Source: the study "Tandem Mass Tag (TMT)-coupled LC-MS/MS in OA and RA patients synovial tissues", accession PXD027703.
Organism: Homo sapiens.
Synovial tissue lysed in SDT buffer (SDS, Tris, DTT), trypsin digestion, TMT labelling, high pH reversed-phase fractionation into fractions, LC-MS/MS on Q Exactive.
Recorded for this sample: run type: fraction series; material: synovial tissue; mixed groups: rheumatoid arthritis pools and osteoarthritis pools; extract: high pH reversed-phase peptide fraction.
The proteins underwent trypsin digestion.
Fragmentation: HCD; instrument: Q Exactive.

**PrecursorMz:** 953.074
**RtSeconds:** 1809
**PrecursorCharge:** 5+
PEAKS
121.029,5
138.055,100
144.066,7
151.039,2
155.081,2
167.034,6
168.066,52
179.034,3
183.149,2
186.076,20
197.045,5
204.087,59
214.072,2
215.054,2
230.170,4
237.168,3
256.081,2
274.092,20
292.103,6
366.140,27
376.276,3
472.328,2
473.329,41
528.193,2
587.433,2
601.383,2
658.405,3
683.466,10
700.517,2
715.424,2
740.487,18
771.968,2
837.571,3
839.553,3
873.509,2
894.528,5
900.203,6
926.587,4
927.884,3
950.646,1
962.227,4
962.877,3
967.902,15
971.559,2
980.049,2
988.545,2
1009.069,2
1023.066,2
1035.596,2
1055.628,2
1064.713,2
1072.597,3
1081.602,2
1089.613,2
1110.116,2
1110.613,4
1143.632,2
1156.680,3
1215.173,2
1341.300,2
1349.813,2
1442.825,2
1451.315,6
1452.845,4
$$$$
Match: (+229.16)-K(+229.16)LHINHNNLTESVGPLPK(+229.16) with an N-glycan of about 2061 Da, composition not settled, taking the precursor as the M+2 isotope peak
Confidence: 90%
Not ruled out: none found
Labelled peaks:
m/z 138.055: ox HexNAc fragment
m/z 144.066: ox HexNAc fragment
m/z 155.081: int(GP)
m/z 168.066: ox HexNAc-2H2O
m/z 186.076: ox HexNAc-H2O
m/z 204.087: ox HexNAc
m/z 230.170: intact tag
m/z 237.168: y2²⁺
m/z 366.140: ox HexHexNAc
m/z 376.276: y1
m/z 473.329: y2
m/z 528.193: ox Hex2HexNAc
m/z 587.433: b1
m/z 601.383: b6²⁺
m/z 658.405: b7²⁺
m/z 683.466: y4
m/z 700.517: b2
m/z 715.424: b8²⁺
m/z 740.487: y5
m/z 771.968: b9²⁺
m/z 837.571: b3
m/z 839.553: y6
m/z 900.203: Y0³⁺
m/z 926.587: y7
m/z 950.646: b4
m/z 967.902: Y1³⁺
m/z 971.559: b13-NH3²⁺
m/z 1035.596: Y2³⁺
m/z 1055.628: y8
m/z 1089.613: Y3³⁺
m/z 1143.632: Y4³⁺
m/z 1156.680: y9
m/z 1349.813: Y0²⁺